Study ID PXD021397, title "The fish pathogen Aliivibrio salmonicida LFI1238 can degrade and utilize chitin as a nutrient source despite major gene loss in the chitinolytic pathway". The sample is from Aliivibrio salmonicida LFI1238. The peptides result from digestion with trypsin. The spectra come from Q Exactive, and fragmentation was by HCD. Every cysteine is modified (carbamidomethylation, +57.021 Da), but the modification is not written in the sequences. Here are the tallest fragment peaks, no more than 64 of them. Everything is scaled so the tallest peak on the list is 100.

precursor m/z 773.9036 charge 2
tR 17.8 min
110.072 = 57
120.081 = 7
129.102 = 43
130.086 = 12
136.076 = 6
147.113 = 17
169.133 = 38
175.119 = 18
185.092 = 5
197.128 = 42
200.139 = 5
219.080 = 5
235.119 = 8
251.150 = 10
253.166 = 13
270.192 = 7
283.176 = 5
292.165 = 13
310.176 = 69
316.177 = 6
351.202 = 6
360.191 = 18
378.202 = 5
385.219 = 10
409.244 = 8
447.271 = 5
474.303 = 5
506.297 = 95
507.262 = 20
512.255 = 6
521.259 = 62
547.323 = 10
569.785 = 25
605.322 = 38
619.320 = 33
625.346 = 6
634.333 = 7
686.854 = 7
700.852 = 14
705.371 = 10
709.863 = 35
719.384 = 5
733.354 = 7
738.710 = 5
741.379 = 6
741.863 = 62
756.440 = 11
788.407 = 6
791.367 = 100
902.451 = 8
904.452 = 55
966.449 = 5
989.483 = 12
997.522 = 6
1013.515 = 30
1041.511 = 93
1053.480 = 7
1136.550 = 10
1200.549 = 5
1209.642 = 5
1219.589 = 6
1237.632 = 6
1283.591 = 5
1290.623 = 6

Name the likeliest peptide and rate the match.
* LRDQYDIHPVYK (confidence 0.99)

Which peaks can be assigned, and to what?
791.367 b6; 506.297 y4; 1041.511 b8; 310.176 y2; 521.259 b8++; 110.072 immonium H; 904.452 b7; 129.102 y1-H2O; 197.128 internal-PV; 169.133 internal-PV-CO; 619.320 b10++; 1013.515 a8; 569.785 b9++; 360.191 internal-PVY; 147.113 y1; 700.852 b11++; 292.165 y2-H2O; 253.166 b2-NH3; 130.086 y1-NH3; 756.440 y6; 385.219 b3; 251.150 internal-IH; 235.119 internal-HP; 409.244 y3; 270.192 b2; 512.255 b8-H2O++; 1237.632 b10; 136.076 immonium Y; 447.271 internal-IHPV; 1209.642 a10
Likely also present: KAM(ox)FSNM(ox)ACSLVR [z=2] - 175.119 y1; 200.139 b2; 474.303 y4; 634.333 y5; 705.371 y6; 966.449 y8; 1053.480 y9; 1200.549 y10